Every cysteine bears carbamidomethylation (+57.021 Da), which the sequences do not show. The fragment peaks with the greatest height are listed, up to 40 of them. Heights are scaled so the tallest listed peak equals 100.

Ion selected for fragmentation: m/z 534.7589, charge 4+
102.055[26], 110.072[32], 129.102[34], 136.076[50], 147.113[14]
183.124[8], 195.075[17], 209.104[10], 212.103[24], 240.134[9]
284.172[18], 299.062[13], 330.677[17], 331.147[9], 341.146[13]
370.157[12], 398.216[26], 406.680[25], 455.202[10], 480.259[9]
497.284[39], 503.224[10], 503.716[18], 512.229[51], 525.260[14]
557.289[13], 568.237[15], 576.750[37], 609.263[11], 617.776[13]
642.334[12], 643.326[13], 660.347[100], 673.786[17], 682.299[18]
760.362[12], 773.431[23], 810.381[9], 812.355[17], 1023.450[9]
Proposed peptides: {"NPHAAKDSSDPNELYVNHK": "99%"}
Molecular formula: C91H138N28O32
Error: +1.5 ppm
Matched intensity: 77%
Bond coverage: 9 of 18
Protein: DNA-directed RNA polymerases I and III subunit RPAC1 (POLR1C, O15160)
Protein's organism: Homo sapiens
Annotated peaks: 102.06 immonium E, 110.07 immonium H, 129.10 y1-H2O, 136.08 immonium Y, 147.11 y1, 195.08 b2-NH3, 209.10 internal HA, 212.10 b2, 284.17 y2, 330.68 y5(2+), 341.15 internal PNE, 398.22 y3, 455.20 b13(3+), 480.26 y4-NH3, 497.28 y4, 503.22 b10-H2O(2+), 503.72 b10-NH3(2+), 512.23 b10(2+), 557.29 y9(2+), 609.26 b12-NH3(2+), 617.78 b12(2+), 643.33 y5-NH3, 660.35 y5, 673.79 b13-NH3(2+), 682.30 b13(2+), 773.43 y6, 1023.45 b10

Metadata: Origin (species): Homo sapiens. Sample details: strain: HCC1143; material: cells; extract: HLA class I bound peptides (immunoprecipitation); method: Q Exactive. Fragmentation was carried out by HCD.